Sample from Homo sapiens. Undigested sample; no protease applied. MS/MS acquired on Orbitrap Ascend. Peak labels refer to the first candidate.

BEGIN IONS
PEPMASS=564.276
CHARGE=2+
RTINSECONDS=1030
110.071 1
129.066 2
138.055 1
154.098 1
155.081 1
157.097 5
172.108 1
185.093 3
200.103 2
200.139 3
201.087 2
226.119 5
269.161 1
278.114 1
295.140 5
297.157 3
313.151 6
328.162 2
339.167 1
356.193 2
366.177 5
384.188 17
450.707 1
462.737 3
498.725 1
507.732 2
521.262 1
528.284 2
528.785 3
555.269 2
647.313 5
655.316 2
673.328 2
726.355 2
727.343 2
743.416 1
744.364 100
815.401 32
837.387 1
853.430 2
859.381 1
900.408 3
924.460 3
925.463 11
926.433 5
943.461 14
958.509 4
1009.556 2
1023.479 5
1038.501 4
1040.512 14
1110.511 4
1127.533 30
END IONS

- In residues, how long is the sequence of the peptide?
  Number of residues: 12.

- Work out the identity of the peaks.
  y7 647.313, y8 +P 744.364, y9 +A 815.401, y10 +Q 943.461, y11 +P 1040.512, b2 +SP 185.093, b3 +Q 313.151, b4 +A 384.188, b11 1038.501, y2-H2O 201.087, y8-H2O 726.355, y8-NH3 727.343, y10-NH3 926.433, y11-NH3 1023.479, b3-H2O 295.140, b4-H2O 366.177, a2 157.097, a4 356.193, p-H2O 2+ 555.269, int GA 129.066, int PG 155.081, int QA-CO 172.108, int QA 200.103, int PQ 226.119, int PQA 297.157

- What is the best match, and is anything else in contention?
  SPQAPGSRGAEA, probability 99%